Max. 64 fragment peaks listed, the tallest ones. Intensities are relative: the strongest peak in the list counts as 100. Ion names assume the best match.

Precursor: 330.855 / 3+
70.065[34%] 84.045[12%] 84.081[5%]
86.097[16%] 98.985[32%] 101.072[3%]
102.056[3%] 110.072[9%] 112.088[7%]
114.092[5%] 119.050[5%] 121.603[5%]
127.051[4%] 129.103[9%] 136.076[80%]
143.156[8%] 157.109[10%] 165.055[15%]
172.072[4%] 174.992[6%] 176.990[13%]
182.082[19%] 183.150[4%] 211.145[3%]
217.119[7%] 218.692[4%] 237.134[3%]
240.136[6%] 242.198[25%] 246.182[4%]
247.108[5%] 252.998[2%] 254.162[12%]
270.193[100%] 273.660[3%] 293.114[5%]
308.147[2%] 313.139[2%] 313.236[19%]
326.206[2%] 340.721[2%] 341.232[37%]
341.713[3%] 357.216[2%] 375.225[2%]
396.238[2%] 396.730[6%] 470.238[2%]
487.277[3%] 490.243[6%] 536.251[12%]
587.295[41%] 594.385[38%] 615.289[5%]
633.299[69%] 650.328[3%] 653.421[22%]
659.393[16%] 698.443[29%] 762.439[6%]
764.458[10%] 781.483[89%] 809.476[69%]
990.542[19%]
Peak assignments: {"182.082": "y1 +Y", "650.328": "y5", "270.193": "b2 +RL", "341.232": "b3 +A", "594.385": "b5 +PR", "809.476": "b7 +SQ", "293.114": "y2-NH3", "536.251": "y4-NH3", "633.299": "y5-NH3", "396.238": "b7-H2O++", "396.730": "b7-NH3++", "242.198": "a2", "313.236": "a3", "781.483": "a7", "254.162": "int. PR", "70.065": "P immonium", "84.045": "Q-NH3 immonium", "86.097": "L/I immonium", "101.072": "Q immonium", "112.088": "R-NH3 immonium", "136.076": "Y immonium"}
Proposed peptide: RLAPRSQY - 90%
Modified residues: none
Elemental formula: C43H71N15O12
Matched intensity: 65%
Neutral mass: 989.543 Da
Order taken from the database: R1-L2, P4-R5, S6-Q7

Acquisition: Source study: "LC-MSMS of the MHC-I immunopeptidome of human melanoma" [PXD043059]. Sample from Homo sapiens. Sample details: extract: MHC class I immunoprecipitated peptides. Enzyme field: none; sample not digested. Data were collected on orbitrap.